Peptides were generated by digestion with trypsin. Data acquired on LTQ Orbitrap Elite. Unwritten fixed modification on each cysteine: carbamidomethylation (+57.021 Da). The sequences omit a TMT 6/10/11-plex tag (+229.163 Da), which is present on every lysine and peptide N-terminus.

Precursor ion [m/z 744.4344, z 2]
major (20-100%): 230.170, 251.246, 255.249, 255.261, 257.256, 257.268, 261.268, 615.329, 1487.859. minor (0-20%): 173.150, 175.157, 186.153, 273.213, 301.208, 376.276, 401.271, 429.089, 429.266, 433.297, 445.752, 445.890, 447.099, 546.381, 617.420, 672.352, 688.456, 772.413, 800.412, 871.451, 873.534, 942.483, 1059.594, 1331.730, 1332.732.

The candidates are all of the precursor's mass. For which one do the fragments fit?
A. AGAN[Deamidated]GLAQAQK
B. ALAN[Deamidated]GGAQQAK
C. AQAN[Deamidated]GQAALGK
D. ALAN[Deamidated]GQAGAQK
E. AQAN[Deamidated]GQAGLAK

Pick C, AQAN[Deamidated]GQAALGK.

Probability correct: 0.98
Fragment matches: [(230.170, "tag ion"), (273.213, "a1"), (301.208, "b1"), (376.276, "y1"), (401.271, "a2"), (429.266, "b2"), (433.297, "y2"), (546.381, "y3"), (615.329, "b4"), (617.420, "y4"), (672.352, "b5"), (688.456, "y5"), (772.413, "a6"), (800.412, "b6"), (871.451, "b7"), (873.534, "y7"), (942.483, "b8"), (1059.594, "y9"), (1487.859, "prec")]